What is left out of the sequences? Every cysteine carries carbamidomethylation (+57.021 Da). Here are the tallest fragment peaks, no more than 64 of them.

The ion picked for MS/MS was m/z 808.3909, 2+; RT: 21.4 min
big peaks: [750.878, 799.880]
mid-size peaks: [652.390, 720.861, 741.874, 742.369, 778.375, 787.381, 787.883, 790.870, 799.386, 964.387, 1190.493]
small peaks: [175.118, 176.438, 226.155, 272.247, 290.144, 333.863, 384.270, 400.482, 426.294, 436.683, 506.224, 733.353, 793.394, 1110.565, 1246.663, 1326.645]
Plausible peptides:
1) LRRPEGASNESERD: 0.90
Chemical formula: C63H106N24O26 | Explained intensity: 47% | Cleavages seen: 5 of 13 | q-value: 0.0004 | Protein: Peroxisomal membrane protein PEX14 (PEX14, O75381) | Location: 364-377 | Protein's organism: Homo sapiens | Neutral mass: 1614.767 Da | Order not fixed by the main ion series: L1-R3, P4-E5, G6-E10, S11-E12
Marked peaks: y2 = 290.144; y4 = 506.224; y11 = 1190.493; b3 = 426.294; b5 = 652.390; b10 = 1110.565; b12 = 1326.645; b13++ = 741.874; precursor-H2O++ = 799.386; precursor-NH3++ = 799.880; b13++ isotope = 742.369

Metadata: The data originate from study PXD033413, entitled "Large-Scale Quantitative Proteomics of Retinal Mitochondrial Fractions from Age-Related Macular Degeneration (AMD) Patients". Sample from Homo sapiens. Proteolysis: trypsin. Mass spectrometer used: Orbitrap Fusion Lumos.